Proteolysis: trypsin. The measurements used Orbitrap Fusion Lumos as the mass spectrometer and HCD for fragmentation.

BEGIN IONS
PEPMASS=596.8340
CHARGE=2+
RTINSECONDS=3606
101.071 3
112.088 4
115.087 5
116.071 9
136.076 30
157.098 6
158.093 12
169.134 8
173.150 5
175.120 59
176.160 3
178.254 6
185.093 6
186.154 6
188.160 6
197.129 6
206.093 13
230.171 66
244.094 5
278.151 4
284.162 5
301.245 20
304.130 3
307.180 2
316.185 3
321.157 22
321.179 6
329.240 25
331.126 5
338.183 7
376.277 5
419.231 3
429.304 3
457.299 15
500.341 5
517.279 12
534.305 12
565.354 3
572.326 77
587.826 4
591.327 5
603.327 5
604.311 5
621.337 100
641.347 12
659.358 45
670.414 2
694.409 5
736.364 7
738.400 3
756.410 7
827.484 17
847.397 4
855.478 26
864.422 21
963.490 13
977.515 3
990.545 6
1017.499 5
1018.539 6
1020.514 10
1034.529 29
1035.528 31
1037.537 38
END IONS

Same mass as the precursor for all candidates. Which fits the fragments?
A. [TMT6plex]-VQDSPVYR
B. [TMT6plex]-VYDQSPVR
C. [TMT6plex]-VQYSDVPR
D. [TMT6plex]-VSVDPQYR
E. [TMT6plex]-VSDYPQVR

[TMT6plex]-VQDSPVYR, labeled A.

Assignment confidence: very strong
Matched peaks:
101.071  immonium Q
112.088  immonium R-17
136.076  immonium Y
157.098  SP-28 internal
158.093  y(1)-17
169.134  PV-28 internal
175.120  y(1)
185.093  SP internal
197.129  PV internal
230.171  cleaved tag
244.094  QD internal
284.162  SPV internal
301.245  a(1)
321.157  y(2)-17
329.240  b(1)
331.126  QDS internal
338.183  y(2)
429.304  a(2)
457.299  b(2)
517.279  y(4)-17
534.305  y(4)
572.326  b(3)
587.826  precursor-18^2
603.327  y(5)-18
604.311  y(5)-17
621.337  y(5)
641.347  b(4)-18
659.358  b(4)
736.364  y(6)
738.400  b(5)-18
756.410  b(5)
827.484  a(6)
847.397  y(7)-17
855.478  b(6)
864.422  y(7)
990.545  a(7)
1018.539  b(7)